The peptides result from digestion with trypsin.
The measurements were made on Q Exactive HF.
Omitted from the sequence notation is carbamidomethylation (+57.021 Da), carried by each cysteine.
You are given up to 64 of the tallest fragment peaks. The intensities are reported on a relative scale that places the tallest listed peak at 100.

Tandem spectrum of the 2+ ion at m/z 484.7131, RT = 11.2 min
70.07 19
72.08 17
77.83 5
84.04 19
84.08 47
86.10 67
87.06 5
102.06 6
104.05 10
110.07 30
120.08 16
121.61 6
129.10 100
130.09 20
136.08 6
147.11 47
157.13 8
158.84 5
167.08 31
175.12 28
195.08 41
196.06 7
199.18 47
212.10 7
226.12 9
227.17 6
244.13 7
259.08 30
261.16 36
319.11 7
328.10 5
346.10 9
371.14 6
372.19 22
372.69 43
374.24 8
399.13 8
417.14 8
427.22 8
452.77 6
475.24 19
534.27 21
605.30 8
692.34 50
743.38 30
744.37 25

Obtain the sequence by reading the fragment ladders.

For precursor m/z 484.7131 and charge 2+: neutral mass 967.412 Da.

y ions in order from the C-terminus, measured from water plus a proton (19.018):
y1 147.11: +128.09 = K
y2 261.16: +114.05 = N
y3 374.24: +113.08 = L/I
y4 534.27: +160.03 = C(+57.02)
y5 605.30: +71.03 = A
y6 692.34: +87.04 = S
MH+ minus the last y ion: 276.08 = maybe E + M(+15.99); order not shown

Result: [gap 276.08]SACLNK, incomplete where a mass is shown. Read L as L or I.

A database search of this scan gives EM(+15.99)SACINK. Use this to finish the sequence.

276.08: EM(+15.99), 276.078 by calculation
The peptide's calculated mass is 967.410 Da.

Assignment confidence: 99%
Peaks accounted for: 84.04 -> E-H2O immonium, 84.08 -> K-NH3 immonium, 86.10 -> L/I immonium, 87.06 -> N immonium, 102.06 -> a1, 104.05 -> M immonium, 129.10 -> y1-H2O, 130.09 -> y1-NH3, 147.11 -> y1, 244.13 -> y2-NH3, 259.08 -> b2-H2O, 261.16 -> y2, 319.11 -> internal-SAC, 346.10 -> b3-H2O, 374.24 -> y3, 417.14 -> b4-H2O, 534.27 -> y4, 605.30 -> y5, 692.34 -> y6